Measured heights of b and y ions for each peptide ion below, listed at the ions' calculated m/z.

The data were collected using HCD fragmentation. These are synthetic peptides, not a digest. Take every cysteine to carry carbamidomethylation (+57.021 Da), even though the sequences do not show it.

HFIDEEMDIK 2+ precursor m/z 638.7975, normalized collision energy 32
147.11 ... 480 y1
260.20 ... 669 y2
285.13 ... 999 b2
375.22 ... 130 y3
398.22 ... 150 b3
506.26 ... 130 y4
513.25 ... 150 b4
635.31 ... 80 y5
642.29 ... 130 b5
764.35 ... 130 y6
771.33 ... 270 b6
879.38 ... 230 y7
902.37 ... 80 b7
992.46 ... 569 y8
1017.40 ... 649 b8
1130.48 ... 60 b9
1139.53 ... 360 y9

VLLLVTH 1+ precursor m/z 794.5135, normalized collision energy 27
156.08 ... 320 y1
213.16 ... 290 b2
257.12 ... 999 y2
326.24 ... 679 b3
356.19 ... 450 y3
439.33 ... 729 b4
469.28 ... 190 y4
538.40 ... 270 b5
639.44 ... 130 b6

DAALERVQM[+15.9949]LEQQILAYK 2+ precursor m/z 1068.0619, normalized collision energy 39
147.11 ... 719 y1
187.07 ... 310 b2
258.11 ... 689 b3
310.18 ... 999 y2
371.19 ... 220 b4
381.21 ... 599 y3
494.30 ... 430 y4
500.24 ... 80 b5
515.75 ... 470 b9²⁺
572.29 ... 150 b10²⁺
607.38 ... 100 y5
636.82 ... 170 b11²⁺
656.34 ... 290 b6
700.85 ... 50 b12²⁺
755.40 ... 300 b7
764.87 ... 160 b13²⁺
821.42 ... 50 b14²⁺
863.50 ... 20 y7
883.46 ... 500 b8
939.51 ... 20 y15²⁺
992.54 ... 30 y8
1030.50 ... 310 b9
1143.58 ... 200 b10
1272.63 ... 330 b11
1400.68 ... 80 b12

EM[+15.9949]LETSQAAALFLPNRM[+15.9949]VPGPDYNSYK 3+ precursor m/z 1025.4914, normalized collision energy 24
277.09 ... 999 b2
390.17 ... 500 b3
827.39 ... 999 y14²⁺
957.46 ... 500 y16²⁺
1018.00 ... 999 b18²⁺
1040.47 ... 999 y9
1049.52 ... 500 y18²⁺
1085.04 ... 500 y19²⁺
1120.56 ... 500 y20²⁺
1228.11 ... 500 y22²⁺
1278.63 ... 999 y23²⁺

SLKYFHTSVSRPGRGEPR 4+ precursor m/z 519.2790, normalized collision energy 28
272.17 ... 307 y2
479.26 ... 154 y13³⁺
528.28 ... 461 y14³⁺
582.63 ... 999 y15³⁺
601.65 ... 154 b16³⁺
625.33 ... 768 y16³⁺

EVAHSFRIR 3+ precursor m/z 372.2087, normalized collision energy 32
175.12 ... 210 y1
229.12 ... 20 b2
288.20 ... 60 y2
339.71 ... 689 y5²⁺
408.24 ... 559 y6²⁺
443.75 ... 999 y7²⁺
493.29 ... 90 y8²⁺
591.37 ... 30 y4
678.40 ... 140 y5

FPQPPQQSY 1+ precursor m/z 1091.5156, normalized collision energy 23
470.24 ... 30 b4
622.28 ... 30 y5
695.35 ... 50 b6
719.34 ... 999 y6
823.41 ... 110 b7
847.39 ... 80 y7
910.44 ... 70 b8
944.45 ... 40 y8

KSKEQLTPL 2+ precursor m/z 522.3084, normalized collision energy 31
229.15 ... 999 y2
330.20 ... 60 y3
344.23 ... 10 b3
408.23 ... 30 b7²⁺
456.76 ... 50 b8²⁺
601.33 ... 20 b5
714.41 ... 50 b6
815.46 ... 440 b7
915.51 ... 20 y8

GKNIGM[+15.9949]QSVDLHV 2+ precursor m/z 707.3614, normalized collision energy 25
186.12 ... 340 b2
255.15 ... 549 y2
300.17 ... 150 b3
368.23 ... 569 y3
413.25 ... 240 b4
470.27 ... 40 b5
483.26 ... 180 y4
523.75 ... 30 b10²⁺
557.78 ... 30 y10²⁺
582.32 ... 50 y5
614.80 ... 130 y11²⁺
617.31 ... 90 b6
648.82 ... 999 b12²⁺
669.36 ... 130 y6
678.85 ... 50 y12²⁺
745.37 ... 60 b7
797.42 ... 70 y7
832.40 ... 20 b8
931.47 ... 80 b9
944.45 ... 90 y8
1001.47 ... 539 y9
1046.49 ... 430 b10
1114.56 ... 180 y10
1159.58 ... 330 b11
1228.60 ... 140 y11

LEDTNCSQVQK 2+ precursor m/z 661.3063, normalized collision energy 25
147.11 ... 230 y1
243.13 ... 666 b2
275.17 ... 230 y2
358.16 ... 230 b3
374.24 ... 179 y3
459.21 ... 128 b4
502.30 ... 102 y4
540.24 ... 128 y9²⁺
573.25 ... 102 b5
589.33 ... 256 y5
604.76 ... 128 y10²⁺
733.28 ... 51 b6
749.36 ... 256 y6
863.40 ... 307 y7
948.37 ... 51 b8
964.45 ... 256 y8
1047.44 ... 102 b9
1079.48 ... 999 y9
1175.50 ... 77 b10
1208.52 ... 102 y10

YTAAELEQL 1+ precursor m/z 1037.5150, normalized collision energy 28
260.16 ... 629 y2
336.16 ... 230 b3
389.20 ... 270 y3
407.19 ... 330 b4
536.24 ... 999 b5
649.32 ... 559 b6
778.36 ... 440 b7

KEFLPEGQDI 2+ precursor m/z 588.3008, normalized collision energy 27
132.10 ... 180 y1
247.13 ... 370 y2
258.14 ... 190 b2
308.18 ... 20 b5²⁺
372.70 ... 20 b6²⁺
375.19 ... 20 y3
401.21 ... 20 b7²⁺
405.21 ... 120 b3
432.21 ... 40 y4
518.30 ... 799 b4
522.75 ... 40 b9²⁺
561.25 ... 20 y5
615.35 ... 40 b5
658.30 ... 999 y6
744.39 ... 250 b6
771.39 ... 90 y7
801.41 ... 80 b7
929.47 ... 340 b8
1044.50 ... 370 b9